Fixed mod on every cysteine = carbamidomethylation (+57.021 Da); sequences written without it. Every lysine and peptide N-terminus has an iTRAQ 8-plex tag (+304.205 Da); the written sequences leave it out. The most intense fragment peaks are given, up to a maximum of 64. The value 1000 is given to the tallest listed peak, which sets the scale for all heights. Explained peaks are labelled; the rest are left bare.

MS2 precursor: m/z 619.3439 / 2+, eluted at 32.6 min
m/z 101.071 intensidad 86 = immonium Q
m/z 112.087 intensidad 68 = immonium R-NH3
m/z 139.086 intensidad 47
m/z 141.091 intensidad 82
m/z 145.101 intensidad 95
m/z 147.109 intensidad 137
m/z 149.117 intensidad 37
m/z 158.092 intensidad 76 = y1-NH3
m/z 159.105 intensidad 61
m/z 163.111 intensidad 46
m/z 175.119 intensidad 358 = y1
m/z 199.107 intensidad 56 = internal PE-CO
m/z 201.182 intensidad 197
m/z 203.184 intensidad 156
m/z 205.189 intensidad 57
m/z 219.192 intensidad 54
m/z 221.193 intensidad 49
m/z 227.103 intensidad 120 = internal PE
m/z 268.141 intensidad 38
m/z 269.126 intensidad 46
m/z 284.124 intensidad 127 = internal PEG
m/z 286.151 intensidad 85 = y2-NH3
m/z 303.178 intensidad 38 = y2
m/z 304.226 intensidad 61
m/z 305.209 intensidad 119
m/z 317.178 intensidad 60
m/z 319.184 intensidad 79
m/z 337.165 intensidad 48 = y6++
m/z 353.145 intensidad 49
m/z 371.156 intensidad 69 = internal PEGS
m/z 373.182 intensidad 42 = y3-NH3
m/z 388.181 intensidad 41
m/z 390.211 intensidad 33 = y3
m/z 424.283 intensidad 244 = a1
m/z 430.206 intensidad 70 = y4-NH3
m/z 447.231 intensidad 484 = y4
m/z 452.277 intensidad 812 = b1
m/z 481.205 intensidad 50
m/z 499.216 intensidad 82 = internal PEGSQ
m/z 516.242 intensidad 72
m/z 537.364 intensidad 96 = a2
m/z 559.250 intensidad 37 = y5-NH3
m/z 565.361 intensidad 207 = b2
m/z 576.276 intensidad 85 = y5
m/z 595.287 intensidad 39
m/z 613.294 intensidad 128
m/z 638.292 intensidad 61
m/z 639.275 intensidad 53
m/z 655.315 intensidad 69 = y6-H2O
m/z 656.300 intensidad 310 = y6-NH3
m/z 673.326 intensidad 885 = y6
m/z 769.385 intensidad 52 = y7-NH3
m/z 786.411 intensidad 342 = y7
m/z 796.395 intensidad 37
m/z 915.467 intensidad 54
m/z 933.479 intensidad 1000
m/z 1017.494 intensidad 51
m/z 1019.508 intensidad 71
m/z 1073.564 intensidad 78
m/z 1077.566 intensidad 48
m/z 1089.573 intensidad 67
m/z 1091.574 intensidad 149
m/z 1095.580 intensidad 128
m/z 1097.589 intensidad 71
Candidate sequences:
1) FIPEGSQR: 0.99
Modifications: only the fixed ones | Mass error: -3.0 ppm | Intensity explained: 58% | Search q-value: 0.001 | Source protein: Glucosylceramidase (GBA1, A0A8C2N4S9) | Taxon: Capra hircus | Precursor neutral mass: 1236.673 Da

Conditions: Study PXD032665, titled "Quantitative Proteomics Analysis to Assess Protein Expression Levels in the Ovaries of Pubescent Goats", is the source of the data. The sample originates from Capra hircus. Conditions of this sample: strain: Anhui white goat; material: ovary; itraq mix: prepubertal and pubertal ovaries. Enzyme used for proteolysis: trypsin. Instrument of acquisition: Q Exactive HF.